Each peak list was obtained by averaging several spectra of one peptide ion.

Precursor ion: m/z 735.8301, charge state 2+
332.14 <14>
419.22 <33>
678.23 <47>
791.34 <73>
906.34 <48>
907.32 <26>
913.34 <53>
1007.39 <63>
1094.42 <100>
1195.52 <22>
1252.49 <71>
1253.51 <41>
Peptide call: AFGTSTDLC[+57.0215]VDER (prob. 0.99)
Modifications: carbamidomethylation on C9; Molecular formula: C60H95N17O24S; Calculated monoisotopic mass: 1469.6457 Da; Backbone bonds with an ion: 8 of 12; Order taken from the database: A1-F2, C9-V10, D11-R13
Ions assigned: {"1094.42": "y9", "791.34": "y6", "1252.49": "y11", "1007.39": "y8", "906.34": "y7", "678.23": "y5", "1253.51": "y11 iso1", "419.22": "y3", "907.32": "y7 iso1", "1195.52": "y10"}

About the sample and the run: The sample comes from Zea mays. Fragmentation mode: HCD. Fragments were measured at unit resolution, so match them within 0.5 m/z.